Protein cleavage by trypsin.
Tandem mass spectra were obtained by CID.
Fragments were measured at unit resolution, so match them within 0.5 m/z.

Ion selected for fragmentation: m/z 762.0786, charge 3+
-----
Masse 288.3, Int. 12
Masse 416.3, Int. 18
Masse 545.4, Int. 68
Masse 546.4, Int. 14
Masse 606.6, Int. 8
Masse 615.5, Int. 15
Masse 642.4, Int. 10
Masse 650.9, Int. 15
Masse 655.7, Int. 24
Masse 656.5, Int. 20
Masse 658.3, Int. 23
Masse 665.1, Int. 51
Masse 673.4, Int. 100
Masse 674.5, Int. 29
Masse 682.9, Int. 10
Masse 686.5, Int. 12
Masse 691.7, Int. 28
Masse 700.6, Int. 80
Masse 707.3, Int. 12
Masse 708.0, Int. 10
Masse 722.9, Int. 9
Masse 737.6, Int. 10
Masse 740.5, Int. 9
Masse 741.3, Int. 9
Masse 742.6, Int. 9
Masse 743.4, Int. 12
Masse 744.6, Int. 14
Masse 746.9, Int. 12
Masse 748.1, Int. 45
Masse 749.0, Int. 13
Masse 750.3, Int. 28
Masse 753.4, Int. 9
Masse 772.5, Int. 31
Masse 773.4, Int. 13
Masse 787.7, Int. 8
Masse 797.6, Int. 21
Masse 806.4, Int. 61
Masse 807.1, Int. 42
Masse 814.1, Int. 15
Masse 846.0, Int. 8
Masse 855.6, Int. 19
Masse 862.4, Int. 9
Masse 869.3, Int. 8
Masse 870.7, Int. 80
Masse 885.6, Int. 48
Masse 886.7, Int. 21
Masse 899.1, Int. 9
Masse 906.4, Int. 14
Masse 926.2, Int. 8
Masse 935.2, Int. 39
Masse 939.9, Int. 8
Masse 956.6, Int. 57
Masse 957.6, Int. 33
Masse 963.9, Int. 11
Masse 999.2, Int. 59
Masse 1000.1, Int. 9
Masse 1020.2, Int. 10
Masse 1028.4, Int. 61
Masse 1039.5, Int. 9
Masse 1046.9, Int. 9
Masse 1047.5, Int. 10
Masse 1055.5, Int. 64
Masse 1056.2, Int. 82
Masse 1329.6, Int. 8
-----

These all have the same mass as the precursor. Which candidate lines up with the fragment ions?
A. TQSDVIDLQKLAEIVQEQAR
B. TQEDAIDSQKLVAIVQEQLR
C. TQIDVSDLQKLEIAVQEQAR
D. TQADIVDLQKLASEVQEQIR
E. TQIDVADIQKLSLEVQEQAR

Pick B, TQEDAIDSQKLVAIVQEQLR.

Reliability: confident, 99%
Ions assigned: y2 at 288.3, y3 at 416.3, y4 at 545.4, y4+i at 546.4, b11(2+) at 615.5, b6 at 658.3, b12(2+) at 665.1, y5 at 673.4, y5+i at 674.5, b13(2+) at 700.6, y6 at 772.5, b15-18(2+) at 797.6, b15(2+) at 806.4, y14(2+) at 814.1, y15(2+) or b16(2+) at 870.7, y7 at 885.6, y7+i at 886.7, y16(2+) at 906.4, b17-18(2+) at 926.2, b17(2+) at 935.2, y8 at 956.6, y8+i at 957.6, y17(2+) at 963.9, b18(2+) at 999.2, y18(2+) at 1028.4, b19(2+) or y9 at 1055.5